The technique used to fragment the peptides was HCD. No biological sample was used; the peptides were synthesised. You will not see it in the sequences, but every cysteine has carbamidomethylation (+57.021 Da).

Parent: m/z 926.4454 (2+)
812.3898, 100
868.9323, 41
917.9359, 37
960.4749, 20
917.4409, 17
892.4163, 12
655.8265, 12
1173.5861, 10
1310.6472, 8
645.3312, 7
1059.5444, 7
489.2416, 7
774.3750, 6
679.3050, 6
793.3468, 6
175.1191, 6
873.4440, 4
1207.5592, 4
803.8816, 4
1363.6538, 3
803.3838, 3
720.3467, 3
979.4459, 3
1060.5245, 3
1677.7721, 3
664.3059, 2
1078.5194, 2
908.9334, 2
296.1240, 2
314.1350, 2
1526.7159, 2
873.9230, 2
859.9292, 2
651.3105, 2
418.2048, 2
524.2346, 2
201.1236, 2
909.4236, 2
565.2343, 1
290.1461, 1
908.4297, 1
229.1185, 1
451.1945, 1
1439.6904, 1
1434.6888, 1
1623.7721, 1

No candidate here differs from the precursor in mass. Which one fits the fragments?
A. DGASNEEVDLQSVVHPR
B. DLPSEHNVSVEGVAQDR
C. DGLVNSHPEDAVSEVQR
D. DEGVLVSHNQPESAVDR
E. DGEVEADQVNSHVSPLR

Candidate B, DLPSEHNVSVEGVAQDR.

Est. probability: 99%
Matched peaks: y1 175.1191; a2 201.1236; b2 229.1185; y2 290.1461; internal PSE-H2O 296.1240; internal PSE 314.1350; y3 418.2048; internal PSEH 451.1945; y4 489.2416; b5-H2O 524.2346; internal PSEHN 565.2343; y6 645.3312; a6 651.3105; y12++ 655.8265; internal PSEHNV 664.3059; b6 679.3050; y13++ 720.3467; y7 774.3750; b7 793.3468; y15-H2O++ 803.3838; y15-NH3++ 803.8816; y15++ 812.3898; y16-H2O++ 859.9292; y16++ 868.9323; y8 873.4440; b8 892.4163; precursor-H2O++ 917.4409; precursor-NH3++ 917.9359; y9 960.4749; b9 979.4459; y10 1059.5444; b10 1078.5194; y11 1173.5861; b11 1207.5592; y12 1310.6472; b13 1363.6538; b14 1434.6888; y13 1439.6904; y14 1526.7159; y15 1623.7721; b16 1677.7721